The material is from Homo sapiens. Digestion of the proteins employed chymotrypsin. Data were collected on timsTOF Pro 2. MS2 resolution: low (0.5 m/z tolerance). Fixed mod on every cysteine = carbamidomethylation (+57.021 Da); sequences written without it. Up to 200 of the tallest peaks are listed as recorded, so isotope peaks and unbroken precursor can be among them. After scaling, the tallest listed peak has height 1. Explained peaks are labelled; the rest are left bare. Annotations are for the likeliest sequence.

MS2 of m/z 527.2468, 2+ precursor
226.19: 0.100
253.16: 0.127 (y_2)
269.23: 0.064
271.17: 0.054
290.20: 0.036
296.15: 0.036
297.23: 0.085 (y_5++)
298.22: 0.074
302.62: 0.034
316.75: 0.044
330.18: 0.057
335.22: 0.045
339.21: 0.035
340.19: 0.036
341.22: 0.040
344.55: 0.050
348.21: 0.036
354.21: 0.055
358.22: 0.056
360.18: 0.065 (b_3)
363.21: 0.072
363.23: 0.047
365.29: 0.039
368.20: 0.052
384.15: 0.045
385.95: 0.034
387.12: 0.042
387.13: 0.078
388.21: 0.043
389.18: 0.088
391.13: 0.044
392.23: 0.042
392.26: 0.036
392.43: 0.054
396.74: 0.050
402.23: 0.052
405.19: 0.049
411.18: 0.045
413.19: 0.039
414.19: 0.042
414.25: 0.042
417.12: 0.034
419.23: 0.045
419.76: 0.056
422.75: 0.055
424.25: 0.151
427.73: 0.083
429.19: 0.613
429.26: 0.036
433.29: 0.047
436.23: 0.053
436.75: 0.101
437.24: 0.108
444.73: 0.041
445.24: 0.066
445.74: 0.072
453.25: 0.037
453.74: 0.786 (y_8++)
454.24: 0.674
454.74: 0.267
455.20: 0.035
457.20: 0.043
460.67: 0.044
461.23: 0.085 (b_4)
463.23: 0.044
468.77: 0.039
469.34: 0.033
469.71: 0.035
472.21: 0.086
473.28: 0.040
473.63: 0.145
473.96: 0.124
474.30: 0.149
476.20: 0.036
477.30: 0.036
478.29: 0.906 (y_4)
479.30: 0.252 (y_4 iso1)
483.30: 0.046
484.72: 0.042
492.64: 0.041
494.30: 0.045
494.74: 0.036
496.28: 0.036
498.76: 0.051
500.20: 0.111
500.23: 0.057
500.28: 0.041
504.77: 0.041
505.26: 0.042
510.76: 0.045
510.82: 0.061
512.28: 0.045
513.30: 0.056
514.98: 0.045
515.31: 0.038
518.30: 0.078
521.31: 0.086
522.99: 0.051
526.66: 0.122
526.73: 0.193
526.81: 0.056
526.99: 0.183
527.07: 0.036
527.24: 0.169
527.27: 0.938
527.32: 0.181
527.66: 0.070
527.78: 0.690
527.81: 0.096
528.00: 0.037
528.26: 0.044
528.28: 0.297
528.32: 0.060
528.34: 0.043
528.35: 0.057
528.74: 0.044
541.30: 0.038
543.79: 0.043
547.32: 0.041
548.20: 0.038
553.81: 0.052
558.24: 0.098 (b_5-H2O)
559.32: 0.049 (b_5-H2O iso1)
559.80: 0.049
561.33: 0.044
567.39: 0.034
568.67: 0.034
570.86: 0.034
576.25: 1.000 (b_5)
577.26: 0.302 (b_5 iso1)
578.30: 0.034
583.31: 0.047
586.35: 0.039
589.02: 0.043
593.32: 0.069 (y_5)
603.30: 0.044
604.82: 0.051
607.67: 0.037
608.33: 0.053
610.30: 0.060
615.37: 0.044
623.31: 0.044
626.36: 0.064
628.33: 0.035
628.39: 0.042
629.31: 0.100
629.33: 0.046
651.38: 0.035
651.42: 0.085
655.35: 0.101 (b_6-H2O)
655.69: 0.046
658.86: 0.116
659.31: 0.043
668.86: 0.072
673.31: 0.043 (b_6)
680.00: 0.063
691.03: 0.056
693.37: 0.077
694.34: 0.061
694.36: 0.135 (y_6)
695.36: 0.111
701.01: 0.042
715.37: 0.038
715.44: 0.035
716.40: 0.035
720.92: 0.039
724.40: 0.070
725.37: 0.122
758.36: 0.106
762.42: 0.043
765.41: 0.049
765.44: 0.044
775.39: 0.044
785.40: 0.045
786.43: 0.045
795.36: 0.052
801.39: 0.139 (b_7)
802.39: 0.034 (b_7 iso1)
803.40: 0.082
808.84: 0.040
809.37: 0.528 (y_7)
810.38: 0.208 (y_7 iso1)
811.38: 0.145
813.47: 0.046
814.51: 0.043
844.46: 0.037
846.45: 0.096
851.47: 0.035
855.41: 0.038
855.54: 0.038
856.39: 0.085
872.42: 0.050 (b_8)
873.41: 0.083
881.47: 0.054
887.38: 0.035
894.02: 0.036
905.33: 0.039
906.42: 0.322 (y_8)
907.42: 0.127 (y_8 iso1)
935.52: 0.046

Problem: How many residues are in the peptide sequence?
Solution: Number of residues: 9.

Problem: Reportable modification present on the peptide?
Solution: None.

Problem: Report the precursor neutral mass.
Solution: 1052.479 Da. Working: subtract the proton mass 1.00728 from the m/z, then multiply by 2.

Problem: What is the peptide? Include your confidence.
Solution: {"FPDTDPKAY": "very high"}

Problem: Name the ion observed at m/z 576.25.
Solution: mz=576.25; ion=b_5; description=the first 5 residues (FPDTD), charge 1+